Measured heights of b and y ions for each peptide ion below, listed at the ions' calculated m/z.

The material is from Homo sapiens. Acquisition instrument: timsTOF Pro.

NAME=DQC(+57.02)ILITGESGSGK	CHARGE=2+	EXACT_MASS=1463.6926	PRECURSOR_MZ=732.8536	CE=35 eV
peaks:
244.093, 21% [b2];
291.166, 49% [y3];
348.188, 37% [y4];
404.123, 55% [b3];
435.220, 38% [y5];
517.208, 46% [b4];
564.262, 23% [y6];
621.284, 23% [y7];
630.292, 56% [b5];
722.332, 96% [y8];
743.376, 25% [b6];
835.416, 30% [y9];
844.423, 25% [b7];
948.500, 100% [y10];
1061.584, 25% [y11];
1221.614, 42% [y12];
1349.673, 22% [y13]
$$$$

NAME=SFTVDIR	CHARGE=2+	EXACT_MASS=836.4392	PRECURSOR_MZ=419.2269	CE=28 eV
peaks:
288.203, 100% [y2];
403.230, 20% [y3];
502.298, 21% [y4];
603.346, 70% [y5];
750.414, 7% [y6]
$$$$

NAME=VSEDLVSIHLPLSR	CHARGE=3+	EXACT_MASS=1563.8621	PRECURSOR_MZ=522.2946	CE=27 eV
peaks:
316.150, 51% [b3];
461.777, 63% [y8++];
472.288, 36% [y4];
511.311, 68% [y9++];
544.261, 53% [b5];
567.853, 59% [y10++];
585.372, 36% [y5];
625.367, 19% [y11++];
689.888, 62% [y12++];
722.431, 59% [y6];
733.404, 46% [y13++];
835.515, 100% [y7];
922.547, 71% [y8];
1021.615, 37% [y9];
1249.726, 22% [y11]
$$$$

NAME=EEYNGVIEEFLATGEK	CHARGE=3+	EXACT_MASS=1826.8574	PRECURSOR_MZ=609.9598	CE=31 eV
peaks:
505.262, 46% [y5];
618.330, 100% [y11++];
692.289, 30% [b6];
765.414, 38% [y7];
805.373, 42% [b7];
894.457, 41% [y8];
1023.499, 34% [y9];
1136.583, 43% [y10]
$$$$

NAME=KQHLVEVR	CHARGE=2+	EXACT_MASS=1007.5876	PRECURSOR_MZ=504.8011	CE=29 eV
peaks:
274.187, 78% [y2];
403.230, 47% [y3];
615.382, 54% [y5];
735.415, 41% [b6];
752.441, 100% [y6];
880.500, 56% [y7]
$$$$